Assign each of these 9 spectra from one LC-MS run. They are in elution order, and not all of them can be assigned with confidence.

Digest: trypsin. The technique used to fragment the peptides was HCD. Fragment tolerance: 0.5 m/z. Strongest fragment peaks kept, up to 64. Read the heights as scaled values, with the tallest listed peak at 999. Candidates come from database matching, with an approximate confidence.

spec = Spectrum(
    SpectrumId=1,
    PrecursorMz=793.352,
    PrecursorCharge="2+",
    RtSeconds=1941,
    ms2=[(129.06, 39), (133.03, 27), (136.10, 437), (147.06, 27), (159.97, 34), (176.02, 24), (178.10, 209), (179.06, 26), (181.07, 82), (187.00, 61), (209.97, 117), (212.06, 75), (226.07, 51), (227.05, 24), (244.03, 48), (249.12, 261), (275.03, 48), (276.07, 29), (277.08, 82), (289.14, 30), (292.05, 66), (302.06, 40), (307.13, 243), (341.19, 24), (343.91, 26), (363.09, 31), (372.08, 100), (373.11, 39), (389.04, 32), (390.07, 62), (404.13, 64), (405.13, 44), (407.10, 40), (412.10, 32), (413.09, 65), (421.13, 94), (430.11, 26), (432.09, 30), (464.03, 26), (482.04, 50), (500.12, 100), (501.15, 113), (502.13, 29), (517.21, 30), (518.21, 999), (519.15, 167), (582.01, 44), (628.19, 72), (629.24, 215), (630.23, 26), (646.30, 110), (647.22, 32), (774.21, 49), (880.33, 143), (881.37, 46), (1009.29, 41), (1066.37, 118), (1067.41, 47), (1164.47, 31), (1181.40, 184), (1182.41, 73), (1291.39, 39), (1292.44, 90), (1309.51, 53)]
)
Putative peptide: IYQN(deam)GESFQPNC(cam)K
Chance of being right: 98%
Molecular formula: C68H100N18O24S | Monoisotopic mass: 1584.6879 Da
Identified fragments: 129.06 [y1-H2O], 136.10 [imm Y], 147.06 [y1], 249.12 [a2], 277.08 [b2], 289.14 [y2-H2O], 307.13 [y2], 404.13 [y3-NH3], 405.13 [b3], 421.13 [y3], 500.12 [y4-H2O], 501.15 [y4-NH3], 518.21 [y4], 519.15 [y4 13C], 628.19 [y5-H2O], 629.24 [y5-NH3], 630.23 [y5-NH3 13C], 646.30 [y5], 647.22 [y5 13C], 880.33 [y7], 881.37 [y7 13C], 1009.29 [y8], 1066.37 [y9], 1067.41 [y9 13C], 1164.47 [y10-NH3], 1181.40 [y10], 1182.41 [y10 13C], 1291.39 [y11-H2O], 1292.44 [y11-NH3], 1309.51 [y11]

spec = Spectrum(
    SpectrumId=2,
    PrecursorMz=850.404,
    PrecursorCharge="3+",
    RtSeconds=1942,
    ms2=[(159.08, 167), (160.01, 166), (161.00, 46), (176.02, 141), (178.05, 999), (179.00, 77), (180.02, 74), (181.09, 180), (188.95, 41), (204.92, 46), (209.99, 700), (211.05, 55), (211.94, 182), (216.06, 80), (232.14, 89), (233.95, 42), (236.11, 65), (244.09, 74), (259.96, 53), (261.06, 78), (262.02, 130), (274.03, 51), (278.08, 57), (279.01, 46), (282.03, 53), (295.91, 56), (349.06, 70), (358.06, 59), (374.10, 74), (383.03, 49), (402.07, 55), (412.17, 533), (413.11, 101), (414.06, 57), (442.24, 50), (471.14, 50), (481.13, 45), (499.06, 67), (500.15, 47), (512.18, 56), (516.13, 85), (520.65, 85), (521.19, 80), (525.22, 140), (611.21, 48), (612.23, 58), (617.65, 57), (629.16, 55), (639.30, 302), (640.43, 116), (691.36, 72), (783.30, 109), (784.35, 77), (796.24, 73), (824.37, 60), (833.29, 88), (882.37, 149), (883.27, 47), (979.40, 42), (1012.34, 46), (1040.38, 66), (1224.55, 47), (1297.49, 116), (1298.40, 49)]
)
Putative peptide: AERPVETPVATTPTSTDSTSGDSSR
Chance of being right: 75%
Identified fragments: 244.09 [y2-H2O], 261.06 [y5(2+)], 262.02 [y2], 349.06 [y3], 521.19 [y5], 525.22 [a5], 783.30 [b7], 796.24 [y8], 979.40 [b9], 1012.34 [y10], 1297.49 [y13], 1298.40 [y13 13C]

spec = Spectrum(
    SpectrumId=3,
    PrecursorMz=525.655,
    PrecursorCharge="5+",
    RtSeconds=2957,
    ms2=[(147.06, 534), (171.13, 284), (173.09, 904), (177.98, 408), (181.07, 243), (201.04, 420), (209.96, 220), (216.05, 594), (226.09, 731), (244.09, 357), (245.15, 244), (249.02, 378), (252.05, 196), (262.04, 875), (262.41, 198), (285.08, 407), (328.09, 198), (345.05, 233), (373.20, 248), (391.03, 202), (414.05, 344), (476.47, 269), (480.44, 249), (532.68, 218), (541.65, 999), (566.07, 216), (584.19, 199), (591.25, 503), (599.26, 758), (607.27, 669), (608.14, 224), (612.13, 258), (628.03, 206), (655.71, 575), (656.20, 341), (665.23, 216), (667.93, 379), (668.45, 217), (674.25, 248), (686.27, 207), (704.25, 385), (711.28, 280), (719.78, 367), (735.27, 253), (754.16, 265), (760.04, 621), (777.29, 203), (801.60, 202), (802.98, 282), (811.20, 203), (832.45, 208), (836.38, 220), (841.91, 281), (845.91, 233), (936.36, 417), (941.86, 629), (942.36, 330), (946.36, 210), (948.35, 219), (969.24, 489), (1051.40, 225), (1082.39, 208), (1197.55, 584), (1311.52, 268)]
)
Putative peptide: LSQEFHSLEDKLDLD(-h2o)HKSEEDK
Chance of being right: 75%
Identified fragments: 147.06 [y1], 173.09 [a2], 201.04 [b2], 262.04 [y2], 373.20 [y3-H2O], 391.03 [y3], 480.44 [y12(3+)], 541.65 [y9(2+)], 599.26 [y15(3+) or y10(2+)], 607.27 [y5], 608.14 [y5 13C], 655.71 [y11(2+)], 674.25 [y17(3+)], 719.78 [y12(2+)], 735.27 [y6], 777.29 [y13(2+)], 811.20 [b7-H2O], 841.91 [y14(2+)], 941.86 [y16(2+)], 969.24 [y8], 1082.39 [y9], 1197.55 [y10]

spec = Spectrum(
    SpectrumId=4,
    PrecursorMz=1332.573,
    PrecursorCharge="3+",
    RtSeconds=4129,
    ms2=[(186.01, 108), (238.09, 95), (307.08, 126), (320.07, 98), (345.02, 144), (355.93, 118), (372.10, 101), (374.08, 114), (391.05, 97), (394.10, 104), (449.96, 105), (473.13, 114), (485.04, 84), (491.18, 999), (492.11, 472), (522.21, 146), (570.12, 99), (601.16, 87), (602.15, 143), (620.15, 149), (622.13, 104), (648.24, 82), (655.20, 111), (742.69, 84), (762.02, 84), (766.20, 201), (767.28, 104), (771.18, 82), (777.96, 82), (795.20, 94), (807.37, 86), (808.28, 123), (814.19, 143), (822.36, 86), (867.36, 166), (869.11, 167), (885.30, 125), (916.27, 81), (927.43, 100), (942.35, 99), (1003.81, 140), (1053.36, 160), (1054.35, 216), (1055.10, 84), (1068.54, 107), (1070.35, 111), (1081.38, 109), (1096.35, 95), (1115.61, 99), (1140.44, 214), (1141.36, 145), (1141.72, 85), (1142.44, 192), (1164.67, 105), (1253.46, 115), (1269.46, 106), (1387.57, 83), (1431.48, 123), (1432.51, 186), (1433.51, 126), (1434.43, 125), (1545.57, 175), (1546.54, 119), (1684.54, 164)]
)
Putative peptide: ADPSAQTGIC(cam)M(cam)AVEGDNC(cam)VFDGVIYQSGETFQPSC(cam)K
Chance of being right: 20%
Competing matches: ADPSAQTGIC(cam)MAVE(cam)GDNC(cam)VFDGVIYQSGETFQPSC(cam)K (confidence 10%)
These differ only in where the modification sits.
Identified fragments for the leading candidate: 307.08 [y2], 394.10 [y3], 473.13 [y4-H2O], 491.18 [y4], 570.12 [b6], 601.16 [y5-H2O], 602.15 [y5-NH3], 766.20 [y6], 767.28 [y6 13C], 822.36 [y14(2+)], 867.36 [y7], 1053.36 [y9], 1140.44 [y10], 1141.36 [y10 13C], 1431.48 [y12], 1545.57 [b15], 1546.54 [b15 13C]

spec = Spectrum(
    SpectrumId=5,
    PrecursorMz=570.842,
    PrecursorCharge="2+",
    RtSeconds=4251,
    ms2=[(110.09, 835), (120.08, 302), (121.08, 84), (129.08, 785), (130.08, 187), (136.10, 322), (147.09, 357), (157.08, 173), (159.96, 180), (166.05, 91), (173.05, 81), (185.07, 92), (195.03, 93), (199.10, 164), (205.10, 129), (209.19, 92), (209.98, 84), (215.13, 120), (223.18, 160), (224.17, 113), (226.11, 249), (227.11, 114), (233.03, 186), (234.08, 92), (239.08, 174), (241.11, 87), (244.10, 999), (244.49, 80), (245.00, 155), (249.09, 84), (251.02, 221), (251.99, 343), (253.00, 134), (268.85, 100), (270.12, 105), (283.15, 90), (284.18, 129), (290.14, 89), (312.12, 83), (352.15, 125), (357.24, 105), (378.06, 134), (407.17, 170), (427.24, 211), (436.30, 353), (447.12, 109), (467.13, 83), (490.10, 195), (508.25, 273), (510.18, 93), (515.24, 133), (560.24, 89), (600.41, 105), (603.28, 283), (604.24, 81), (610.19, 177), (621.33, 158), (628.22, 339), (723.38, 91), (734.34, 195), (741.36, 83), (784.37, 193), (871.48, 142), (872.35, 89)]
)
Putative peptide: (carb)-LIHTLYLPK
Chance of being right: 90%
Molecular formula: C55H89N13O13 | Monoisotopic mass: 1139.6703 Da | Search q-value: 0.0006
Identified fragments: 110.09 [imm H], 129.08 [a1], 136.10 [imm Y], 147.09 [y1], 157.08 [b1], 226.11 [y2-H2O], 244.10 [y2], 270.12 [b2], 357.24 [y3], 407.17 [b3], 436.30 [y7(2+)], 508.25 [b4], 603.28 [b5-H2O], 604.24 [b5-H2O 13C], 621.33 [b5], 734.34 [y6], 784.37 [b6], 871.48 [y7], 872.35 [y7 13C]

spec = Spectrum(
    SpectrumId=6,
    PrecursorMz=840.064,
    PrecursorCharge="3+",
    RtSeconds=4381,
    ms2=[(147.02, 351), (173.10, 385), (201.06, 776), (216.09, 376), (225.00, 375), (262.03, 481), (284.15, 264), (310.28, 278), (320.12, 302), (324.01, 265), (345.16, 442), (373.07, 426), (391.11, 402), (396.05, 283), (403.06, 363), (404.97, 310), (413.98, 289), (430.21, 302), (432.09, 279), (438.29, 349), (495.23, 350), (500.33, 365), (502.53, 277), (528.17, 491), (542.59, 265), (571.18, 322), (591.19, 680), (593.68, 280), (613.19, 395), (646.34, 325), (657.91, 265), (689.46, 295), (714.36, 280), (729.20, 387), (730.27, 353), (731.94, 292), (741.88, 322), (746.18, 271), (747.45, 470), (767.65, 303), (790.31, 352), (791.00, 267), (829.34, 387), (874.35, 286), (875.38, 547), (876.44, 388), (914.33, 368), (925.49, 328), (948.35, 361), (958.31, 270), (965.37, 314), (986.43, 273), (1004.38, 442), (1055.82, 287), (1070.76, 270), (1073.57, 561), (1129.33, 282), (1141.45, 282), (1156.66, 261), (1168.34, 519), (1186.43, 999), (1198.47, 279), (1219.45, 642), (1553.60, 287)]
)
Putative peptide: (carb)-LQKEM(ox)EGLSQQYEEKAAAYDK
Chance of being right: 65%
Identified fragments: 147.02 [y1], 262.03 [y2], 284.15 [y5(2+)], 345.16 [b5(2+)], 438.29 [b7(2+)], 689.46 [b5], 875.38 [b7], 876.44 [b7 13C], 1129.33 [b19(2+)], 1186.43 [b20(2+)]

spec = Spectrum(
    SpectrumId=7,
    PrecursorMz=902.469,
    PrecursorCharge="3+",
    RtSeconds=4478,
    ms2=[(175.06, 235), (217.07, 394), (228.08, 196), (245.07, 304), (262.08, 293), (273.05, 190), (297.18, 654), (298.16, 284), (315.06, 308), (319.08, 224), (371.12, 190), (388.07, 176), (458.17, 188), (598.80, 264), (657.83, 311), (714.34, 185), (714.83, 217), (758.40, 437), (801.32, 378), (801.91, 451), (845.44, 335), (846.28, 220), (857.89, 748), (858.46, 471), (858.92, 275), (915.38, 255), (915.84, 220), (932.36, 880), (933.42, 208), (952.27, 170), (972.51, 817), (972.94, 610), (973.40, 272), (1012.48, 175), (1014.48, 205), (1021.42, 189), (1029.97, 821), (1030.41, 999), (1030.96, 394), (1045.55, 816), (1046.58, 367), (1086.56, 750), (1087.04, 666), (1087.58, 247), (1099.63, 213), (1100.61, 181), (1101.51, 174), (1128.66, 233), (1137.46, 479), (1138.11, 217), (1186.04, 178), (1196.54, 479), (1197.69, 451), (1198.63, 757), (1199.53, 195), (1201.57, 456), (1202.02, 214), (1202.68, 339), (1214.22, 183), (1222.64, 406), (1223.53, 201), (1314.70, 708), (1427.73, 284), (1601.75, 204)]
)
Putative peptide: QVGEKAMNASANITSDGVEVLGKMVR isolated at M+1
Chance of being right: 35%
Identified fragments: 175.06 [y1], 228.08 [b2], 657.83 [b13(2+)], 845.44 [y16(2+)], 858.46 [b8], 952.27 [b19(2+)], 1086.56 [b22(2+)], 1201.57 [b12], 1202.68 [y11], 1314.70 [b13]

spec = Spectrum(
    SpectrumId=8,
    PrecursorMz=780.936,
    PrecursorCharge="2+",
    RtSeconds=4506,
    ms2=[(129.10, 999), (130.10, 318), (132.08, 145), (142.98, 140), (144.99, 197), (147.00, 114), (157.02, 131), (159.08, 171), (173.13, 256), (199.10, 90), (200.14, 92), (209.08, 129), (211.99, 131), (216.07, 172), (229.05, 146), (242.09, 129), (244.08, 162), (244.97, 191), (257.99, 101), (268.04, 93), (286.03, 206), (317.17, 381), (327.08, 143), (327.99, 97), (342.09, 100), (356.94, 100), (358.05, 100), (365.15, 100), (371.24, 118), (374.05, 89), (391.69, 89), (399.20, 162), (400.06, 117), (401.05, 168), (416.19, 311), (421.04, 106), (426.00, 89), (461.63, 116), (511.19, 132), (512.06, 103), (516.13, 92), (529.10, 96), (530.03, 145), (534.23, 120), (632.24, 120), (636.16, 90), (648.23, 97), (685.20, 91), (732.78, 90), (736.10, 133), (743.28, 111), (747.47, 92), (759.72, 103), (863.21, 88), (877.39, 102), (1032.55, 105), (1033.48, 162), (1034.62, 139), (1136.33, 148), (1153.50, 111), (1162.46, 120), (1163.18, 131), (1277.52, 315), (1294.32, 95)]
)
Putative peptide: (carb)-LKDEGVELFAVGIK
Chance of being right: 90%
Molecular formula: C71H117N17O22 | Monoisotopic mass: 1559.8559 Da | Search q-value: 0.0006
Identified fragments: 129.10 [a1], 147.00 [y1], 157.02 [b1], 242.09 [y2-H2O], 268.04 [b2-NH3], 317.17 [y3], 416.19 [y4], 511.19 [b4-H2O], 529.10 [b4], 685.20 [b6], 747.47 [y7], 1032.55 [y10]

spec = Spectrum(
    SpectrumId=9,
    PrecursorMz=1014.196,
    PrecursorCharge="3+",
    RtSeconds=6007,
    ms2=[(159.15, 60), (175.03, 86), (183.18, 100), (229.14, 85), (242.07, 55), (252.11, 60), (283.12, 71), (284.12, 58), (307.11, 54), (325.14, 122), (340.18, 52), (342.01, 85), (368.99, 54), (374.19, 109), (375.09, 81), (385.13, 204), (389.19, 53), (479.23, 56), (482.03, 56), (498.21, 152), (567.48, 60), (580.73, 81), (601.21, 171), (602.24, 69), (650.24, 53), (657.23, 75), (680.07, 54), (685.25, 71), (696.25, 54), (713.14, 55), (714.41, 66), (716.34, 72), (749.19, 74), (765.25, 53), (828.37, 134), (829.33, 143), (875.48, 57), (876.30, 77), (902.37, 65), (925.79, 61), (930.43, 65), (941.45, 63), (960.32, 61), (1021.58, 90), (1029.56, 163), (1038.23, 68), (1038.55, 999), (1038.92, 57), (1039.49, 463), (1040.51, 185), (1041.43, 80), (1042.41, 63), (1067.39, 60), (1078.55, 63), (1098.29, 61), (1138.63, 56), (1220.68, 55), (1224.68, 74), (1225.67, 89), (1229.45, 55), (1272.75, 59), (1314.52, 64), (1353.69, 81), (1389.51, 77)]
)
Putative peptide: (carb)-LNNLSFLYLDHNSLESVPLNLPESLR
Chance of being right: 90%
Molecular formula: C136H214N36O43 | Monoisotopic mass: 3039.5666 Da | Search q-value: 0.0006
Identified fragments: 175.03 [y1], 385.13 [b3], 498.21 [b4], 601.21 [y5], 602.24 [y5 13C], 696.25 [y6-H2O], 714.41 [y6], 828.37 [y7], 941.45 [y8], 1021.58 [y9-NH3], 1038.55 [y9], 1220.68 [b21(2+)], 1224.68 [y11], 1353.69 [y12]